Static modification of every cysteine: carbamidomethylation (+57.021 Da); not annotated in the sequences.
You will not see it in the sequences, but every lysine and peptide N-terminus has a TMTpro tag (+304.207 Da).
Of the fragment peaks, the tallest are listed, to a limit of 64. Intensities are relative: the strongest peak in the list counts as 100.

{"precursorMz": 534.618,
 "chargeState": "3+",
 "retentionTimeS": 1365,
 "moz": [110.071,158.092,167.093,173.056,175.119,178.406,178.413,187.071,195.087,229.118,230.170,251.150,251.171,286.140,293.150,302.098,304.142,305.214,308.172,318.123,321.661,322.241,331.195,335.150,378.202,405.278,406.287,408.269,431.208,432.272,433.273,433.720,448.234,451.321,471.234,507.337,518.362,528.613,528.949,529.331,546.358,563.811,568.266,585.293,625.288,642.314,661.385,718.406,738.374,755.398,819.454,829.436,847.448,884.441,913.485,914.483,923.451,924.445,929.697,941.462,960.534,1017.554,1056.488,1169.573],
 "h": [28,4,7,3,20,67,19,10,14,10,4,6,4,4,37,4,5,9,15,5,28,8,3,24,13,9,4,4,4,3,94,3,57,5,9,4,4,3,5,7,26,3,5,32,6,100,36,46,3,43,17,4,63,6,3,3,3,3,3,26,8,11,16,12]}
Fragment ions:
y1 175.12
y2 335.15
y3 448.23
y4 585.29
y4^2 293.15
y5 642.31
y5^2 321.66
y6 755.40
y6^2 378.20
y7 884.44
y8 941.46
y8^2 471.23
y9 1056.49
y10 1169.57
b1 433.27
b2 546.36
b3 661.39
b4 718.41
b5 847.45
b6 960.53
b7 1017.55
y1-17 158.09
y2-17 318.12
y3-17 431.21
y4-17 568.27
y5-17 625.29
y6-17 738.37
y7-18^2 433.72
y8-18 923.45
b2-17 529.33
b5-18 829.44
a1 405.28
a2 518.36
a5 819.45
prec-18^3 528.61
GH-28 internal 167.09
DG internal 173.06
GE internal 187.07
GH internal 195.09
LD internal 229.12
HL internal 251.15
LDG internal 286.14
DGE internal 302.10
LGH internal 308.17
immonium H 110.07
tag ion 305.21
prec-18^3 iso1 528.95
Sequence: QLDGELGHLCR
Est. probability: 0.99
Alternatives: none close
PTMs: only the fixed ones | Elemental formula: C61[13C]7H113N19[15N]2O21S | Intensity explained: 86% | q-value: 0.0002 | Organism: Homo sapiens

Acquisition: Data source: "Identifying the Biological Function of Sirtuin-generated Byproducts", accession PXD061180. This one is from Homo sapiens. Recorded for this sample: strain: HCT116; material: cell lysate; extract: soluble fraction after 48-58 °C heat gradient; multiplexed treatments: water control, O-acetyl-ADP-ribose, ADP-ribose, nicotinamide, NAD, AMP (1 mM each). The digestion used trypsin. Run on Orbitrap Fusion Lumos, fragmented with HCD.